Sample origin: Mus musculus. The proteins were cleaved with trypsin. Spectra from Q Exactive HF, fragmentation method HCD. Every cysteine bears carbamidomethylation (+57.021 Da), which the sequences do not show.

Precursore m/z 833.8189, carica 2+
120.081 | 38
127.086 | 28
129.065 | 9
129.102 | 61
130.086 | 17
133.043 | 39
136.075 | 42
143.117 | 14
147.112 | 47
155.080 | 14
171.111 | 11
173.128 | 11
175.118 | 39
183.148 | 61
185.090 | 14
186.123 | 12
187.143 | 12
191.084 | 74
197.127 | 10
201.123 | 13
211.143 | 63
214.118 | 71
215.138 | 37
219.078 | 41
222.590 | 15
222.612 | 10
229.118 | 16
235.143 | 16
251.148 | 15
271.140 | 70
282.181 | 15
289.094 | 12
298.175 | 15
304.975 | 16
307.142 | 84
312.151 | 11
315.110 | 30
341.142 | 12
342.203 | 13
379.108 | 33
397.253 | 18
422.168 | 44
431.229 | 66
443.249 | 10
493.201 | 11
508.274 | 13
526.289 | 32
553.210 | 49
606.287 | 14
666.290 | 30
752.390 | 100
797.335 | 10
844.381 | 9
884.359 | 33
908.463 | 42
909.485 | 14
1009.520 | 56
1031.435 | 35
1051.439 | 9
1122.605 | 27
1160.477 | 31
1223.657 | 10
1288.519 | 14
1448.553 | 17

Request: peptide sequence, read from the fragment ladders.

The 2+ precursor at m/z 833.8189 corresponds to a neutral mass of 1665.623 Da.

y ions read from the C-terminal end; the starting point is water plus a proton (19.018):
y1 147.112: +128.094 = K
y2 307.142: +160.030 = C(+57.02)
y3 422.168: +115.026 = D
y4 553.210: +131.042 = M
y5 666.290: +113.080 = L/I
y6 797.335: +131.045 = M
y7 884.359: +87.024 = S
y8 1031.435: +147.076 = F
y9 1160.477: +129.042 = E
y? 1288.519: +128.042 = a gap (could be Q, or A + G, in either order)
y? 1448.553: +160.034 = C(+57.02)
Step from the last y ion to MH+: 218.08 = a gap (could be A + M(+15.99), or M + S, in either order)

From a start of one proton (1.007), the b ions read from the N-terminal end:
b2 219.078: +218.071 = a gap (could be A + M(+15.99), or M + S, in either order)
b3 379.108: +160.030 = C(+57.02)

Putting the steps together: {218.071}C{128.042}EFSMLMDCK. This is not a full sequence. Mass does not tell L from I, so L stands for either.

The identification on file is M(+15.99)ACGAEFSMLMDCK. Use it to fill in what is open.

- M(+15.99)A: calculated 218.073, observed 218.071
- GA: calculated 128.059, observed 128.042
Its calculated mass is 1665.633 Da, and the precursor gives 1665.623.

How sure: 99%
Assigned peaks: 120.081 [imm. F]; 129.102 [y1-H2O]; 130.086 [y1-NH3]; 133.043 [imm. C(cam)]; 147.112 [y1]; 155.080 [b2-CH4SO]; 191.084 [a2]; 219.078 [b2]; 289.094 [internal-ACG]; 307.142 [y2]; 315.110 [b3-CH4SO]; 379.108 [b3]; 422.168 [y3]; 553.210 [y4]; 666.290 [y5]; 797.335 [y6]; 884.359 [y7]; 1031.435 [y8]; 1160.477 [y9]; 1288.519 [y11]; 1448.553 [y12]